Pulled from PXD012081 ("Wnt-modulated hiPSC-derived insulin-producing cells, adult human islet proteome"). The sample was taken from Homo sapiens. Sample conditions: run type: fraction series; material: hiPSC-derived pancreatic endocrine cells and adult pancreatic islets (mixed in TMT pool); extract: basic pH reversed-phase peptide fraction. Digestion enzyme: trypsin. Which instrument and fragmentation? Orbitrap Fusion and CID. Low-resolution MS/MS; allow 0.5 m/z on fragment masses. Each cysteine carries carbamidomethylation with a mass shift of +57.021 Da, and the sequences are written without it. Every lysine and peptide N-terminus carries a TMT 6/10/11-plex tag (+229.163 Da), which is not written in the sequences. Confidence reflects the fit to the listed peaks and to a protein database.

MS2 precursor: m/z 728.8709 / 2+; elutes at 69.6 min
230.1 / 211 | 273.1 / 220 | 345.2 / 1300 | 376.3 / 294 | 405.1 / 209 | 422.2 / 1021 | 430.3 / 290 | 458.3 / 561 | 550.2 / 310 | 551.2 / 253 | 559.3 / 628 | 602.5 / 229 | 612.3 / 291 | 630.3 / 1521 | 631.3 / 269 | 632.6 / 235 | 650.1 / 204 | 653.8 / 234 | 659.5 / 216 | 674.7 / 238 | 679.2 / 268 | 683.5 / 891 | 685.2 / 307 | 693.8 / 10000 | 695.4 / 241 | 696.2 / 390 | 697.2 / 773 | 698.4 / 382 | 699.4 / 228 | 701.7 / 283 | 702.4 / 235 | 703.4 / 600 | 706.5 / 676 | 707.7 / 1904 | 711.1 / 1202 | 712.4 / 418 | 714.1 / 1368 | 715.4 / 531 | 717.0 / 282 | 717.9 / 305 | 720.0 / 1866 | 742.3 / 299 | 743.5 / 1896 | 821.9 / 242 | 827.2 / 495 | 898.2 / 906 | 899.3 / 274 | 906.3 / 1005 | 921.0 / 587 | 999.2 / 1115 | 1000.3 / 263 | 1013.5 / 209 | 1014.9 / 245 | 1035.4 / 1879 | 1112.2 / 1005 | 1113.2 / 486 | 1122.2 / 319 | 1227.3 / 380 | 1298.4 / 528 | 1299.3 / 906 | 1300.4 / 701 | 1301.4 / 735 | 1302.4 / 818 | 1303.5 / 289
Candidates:
  DLTAIYESCR (prob. 99%)
Mass error: +2.9 ppm; Share of listed intensity explained: 41%; Protein: Mediator of RNA polymerase II transcription subunit 13 (MED13, Q9UHV7); Location: 1391-1400; Precursor neutral mass: 1455.727 Da; Residues whose order the peaks leave open: S8-R10
Marked peaks:
- b(1), 345.2
- y(3), 422.2
- a(2), 430.3
- b(2), 458.3
- b(3), 559.3
- b(4)-H2O, 612.3
- b(4), 630.3
- b(4) iso1, 631.3
- y(5)-H2O, 696.2
- y(5)-NH3, 697.2
- y(5), 714.1
- parent-H2O 2+, 720.0
- b(5), 743.5
- y(6), 827.2
- y(7), 898.2
- y(7) iso1, 899.3
- b(6), 906.3
- y(8), 999.2
- y(8) iso1, 1000.3
- b(7), 1035.4
- y(9), 1112.2
- y(9) iso1, 1113.2